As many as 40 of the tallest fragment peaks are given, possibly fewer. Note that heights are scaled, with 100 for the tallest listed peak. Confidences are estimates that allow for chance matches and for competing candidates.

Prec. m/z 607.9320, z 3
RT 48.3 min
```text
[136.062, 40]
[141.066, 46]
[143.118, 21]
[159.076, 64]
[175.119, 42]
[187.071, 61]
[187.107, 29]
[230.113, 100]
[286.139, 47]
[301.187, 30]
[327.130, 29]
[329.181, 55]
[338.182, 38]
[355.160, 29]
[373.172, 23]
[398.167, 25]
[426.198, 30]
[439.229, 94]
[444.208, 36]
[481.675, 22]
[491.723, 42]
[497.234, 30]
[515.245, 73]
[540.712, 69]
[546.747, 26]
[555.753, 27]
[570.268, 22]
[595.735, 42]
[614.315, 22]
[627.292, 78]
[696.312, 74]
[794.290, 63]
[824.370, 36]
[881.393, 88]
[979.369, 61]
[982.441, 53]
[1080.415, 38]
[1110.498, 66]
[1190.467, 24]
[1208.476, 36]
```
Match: ADVSAAVGATGQS[Phospho]GMTYR (confident)
Modifications: phosphorylation on S13 | Precursor error: -1.2 ppm | Intensity explained: 88% | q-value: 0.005 | Protein match: Lipid A deacylase PagL (pagL, Q9HVD1) | Taxon: Pseudomonas aeruginosa | Order not shown by the fragments: A1-D2, G8-A9, G11-Q12
Explained peaks: {"159.08": "a(2)", "175.12": "y(1)", "187.07": "b(2)", "187.11": "int(VS)", "230.11": "int(SAA)", "286.14": "b(3)", "329.18": "int(VSAA)", "338.18": "y(2)", "355.16": "b(4)-H2O", "373.17": "b(4)", "426.20": "b(5)-H2O", "439.23": "y(3)", "444.21": "b(5)", "481.68": "y(8)-NH3²⁺", "491.72": "y(9)-H3PO4²⁺", "497.23": "b(6)-H2O", "515.25": "b(6)", "540.71": "y(9)²⁺", "555.75": "y(11)-H3PO4²⁺", "570.27": "y(4)", "595.74": "y(11)-H2O²⁺", "614.32": "b(7)", "627.29": "y(5)", "696.31": "y(6)-H3PO4", "794.29": "y(6)", "824.37": "y(7)-H3PO4", "881.39": "y(8)-H3PO4", "979.37": "y(8)", "982.44": "y(9)-H3PO4", "1080.42": "y(9)", "1110.50": "y(11)-H3PO4", "1190.47": "y(11)-H2O", "1208.48": "y(11)"}

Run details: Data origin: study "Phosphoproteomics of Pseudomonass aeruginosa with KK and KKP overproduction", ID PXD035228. The sample material stems from Pseudomonas aeruginosa PAO1. Conditions of this sample: strain: PAO1; genotype: overexpression of pfkA-pfkB-pfpC (KKP) from pHERD20T; treatment: L-arabinose induction; medium: LB with ampicillin. The sample was digested using trypsin. Precursors were fragmented using HCD; instrument: Q Exactive HF.